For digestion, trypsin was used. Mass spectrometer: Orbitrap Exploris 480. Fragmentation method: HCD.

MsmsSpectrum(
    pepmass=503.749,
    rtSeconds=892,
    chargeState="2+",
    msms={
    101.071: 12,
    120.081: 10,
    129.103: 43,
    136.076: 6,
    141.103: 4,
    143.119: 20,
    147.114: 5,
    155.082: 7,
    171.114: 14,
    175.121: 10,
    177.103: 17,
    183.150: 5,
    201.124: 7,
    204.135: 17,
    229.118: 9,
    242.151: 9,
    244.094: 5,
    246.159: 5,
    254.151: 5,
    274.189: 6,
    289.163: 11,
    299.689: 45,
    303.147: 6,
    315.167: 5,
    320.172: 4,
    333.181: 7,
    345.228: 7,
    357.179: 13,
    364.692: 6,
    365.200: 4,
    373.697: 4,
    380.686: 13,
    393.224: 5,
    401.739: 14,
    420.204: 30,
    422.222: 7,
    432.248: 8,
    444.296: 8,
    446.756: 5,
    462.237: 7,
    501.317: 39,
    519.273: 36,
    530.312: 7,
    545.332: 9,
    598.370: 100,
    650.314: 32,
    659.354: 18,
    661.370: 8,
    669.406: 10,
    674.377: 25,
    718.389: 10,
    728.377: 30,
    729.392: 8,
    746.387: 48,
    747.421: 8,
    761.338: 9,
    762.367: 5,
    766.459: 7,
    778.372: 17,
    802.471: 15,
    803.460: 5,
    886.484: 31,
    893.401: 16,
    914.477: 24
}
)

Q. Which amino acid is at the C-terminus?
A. The residue is arginine (R).

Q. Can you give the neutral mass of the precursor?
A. The m/z less the proton mass (1.00728), all multiplied by 2, is 1005.483 Da.

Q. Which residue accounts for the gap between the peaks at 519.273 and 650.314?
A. A gap of 131.041 fits methionine (M), residue mass 131.040.

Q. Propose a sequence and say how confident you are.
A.
#1 LDQMVMGGR (0.99)

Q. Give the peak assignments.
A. {"101.071": "imm. Q", "175.121": "y1", "201.124": "a2", "229.118": "b2", "289.163": "y3", "357.179": "b3", "420.204": "y4", "519.273": "y5", "650.314": "y6", "778.372": "y7", "893.401": "y8"}
Another precursor seems to contribute: YRPIESPAPGVVAR, charge 3, m/z 504.62; its peaks: y2 246.159, b2 320.172, y3 345.228, y4 444.296, y5 501.317, b4 530.312, y6 598.370, b5 659.354, y7 669.406, b6 746.387, y8 766.459, b8 914.477